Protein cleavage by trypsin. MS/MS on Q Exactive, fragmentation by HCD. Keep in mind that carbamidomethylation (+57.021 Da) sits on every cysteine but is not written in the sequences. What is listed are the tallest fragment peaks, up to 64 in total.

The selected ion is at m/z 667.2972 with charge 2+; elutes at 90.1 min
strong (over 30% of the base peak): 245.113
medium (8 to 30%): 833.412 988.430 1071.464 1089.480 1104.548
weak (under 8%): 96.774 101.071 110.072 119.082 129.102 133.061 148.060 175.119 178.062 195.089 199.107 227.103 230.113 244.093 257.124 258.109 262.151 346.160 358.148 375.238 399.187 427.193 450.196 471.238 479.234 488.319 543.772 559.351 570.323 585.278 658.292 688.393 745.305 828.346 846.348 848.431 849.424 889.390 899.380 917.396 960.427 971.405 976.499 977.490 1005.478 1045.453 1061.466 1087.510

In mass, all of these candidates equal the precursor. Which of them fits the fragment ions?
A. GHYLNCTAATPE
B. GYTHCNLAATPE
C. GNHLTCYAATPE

GHYLNCTAATPE, candidate A.

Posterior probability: 99%
Marked peaks: 148.060 = y1, 245.113 = y2, 346.160 = y3, 195.089 = b2, 358.148 = b3, 471.238 = b4, 585.278 = b5, 745.305 = b6, 846.348 = b7, 917.396 = b8, 988.430 = b9, 1089.480 = b10, 227.103 = y2-H2O, 399.187 = y4-H2O, 828.346 = b7-H2O, 899.380 = b8-H2O, 450.196 = b8-H2O++, 971.405 = b9-NH3, 1071.464 = b10-H2O, 658.292 = precursor-H2O++, 199.107 = int TP, 110.072 = H immonium